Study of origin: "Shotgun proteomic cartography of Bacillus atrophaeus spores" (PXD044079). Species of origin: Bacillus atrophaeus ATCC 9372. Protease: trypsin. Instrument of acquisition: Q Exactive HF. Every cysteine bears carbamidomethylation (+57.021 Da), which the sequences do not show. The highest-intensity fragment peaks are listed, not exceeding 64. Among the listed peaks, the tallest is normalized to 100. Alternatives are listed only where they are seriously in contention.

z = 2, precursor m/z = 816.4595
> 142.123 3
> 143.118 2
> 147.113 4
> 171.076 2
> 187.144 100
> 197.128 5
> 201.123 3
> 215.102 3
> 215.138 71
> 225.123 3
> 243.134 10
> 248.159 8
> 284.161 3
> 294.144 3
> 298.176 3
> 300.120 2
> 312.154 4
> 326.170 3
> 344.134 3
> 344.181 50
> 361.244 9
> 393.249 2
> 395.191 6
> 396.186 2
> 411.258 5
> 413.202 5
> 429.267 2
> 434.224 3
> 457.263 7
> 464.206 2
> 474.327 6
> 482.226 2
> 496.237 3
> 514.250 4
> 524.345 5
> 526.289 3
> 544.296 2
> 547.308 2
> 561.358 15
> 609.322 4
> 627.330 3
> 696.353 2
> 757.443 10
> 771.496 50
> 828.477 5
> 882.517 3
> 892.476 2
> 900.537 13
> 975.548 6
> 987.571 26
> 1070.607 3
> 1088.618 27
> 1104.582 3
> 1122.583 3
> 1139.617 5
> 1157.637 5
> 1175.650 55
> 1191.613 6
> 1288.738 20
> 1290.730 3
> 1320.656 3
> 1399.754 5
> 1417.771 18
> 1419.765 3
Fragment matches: 147.113 [y1 +K], 248.159 [y2 +T], 361.244 [y3 +L], 474.327 [y4 +L], 561.358 [y5 +S], 771.496 [y7 +PI], 900.537 [y8 +E], 987.571 [y9 +S], 1088.618 [y10 +T], 1175.650 [y11 +S], 1288.738 [y12 +L], 1417.771 [y13 +E], 215.138 [b2 +TI], 344.181 [b3 +E], 457.263 [b4 +L], 544.296 [b5 +S], 1070.607 [y10-H2O], 1157.637 [y11-H2O], 1399.754 [y13-H2O], 197.128 [b2-H2O], 326.170 [b3-H2O], 526.289 [b5-H2O], 627.330 [b6-H2O], 187.144 [a2], 429.267 [a4], 201.123 [internal-LS], 225.123 [internal-IE-H2O], 243.134 [internal-IE], 298.176 [internal-PIS], 411.258 [internal-PISL], 524.345 [internal-PISLL]
Candidate peptides:
1. TIELSTSEPISLLTK	near certain
PTMs: none | Molecular formula: C72H126N16O26 | Mass error: +0.9 ppm | Matched intensity: 83% | Bonds covered: 12 of 14 | From protein: serine-type D-Ala-D-Ala carboxypeptidase (BATR1942_10020, A0ABM5LYH5) | Protein positions: 304-318 | Organism: Bacillus atrophaeus | Precursor neutral mass: 1630.904 Da
Apparently also in the isolation window: VDVESEFAPIIGTEK [z=2] - 215.102 [b2], 434.224 [y4], 547.308 [y5], 757.443 [y7], 828.477 [y8], 975.548 [y9], 1320.656 [y12]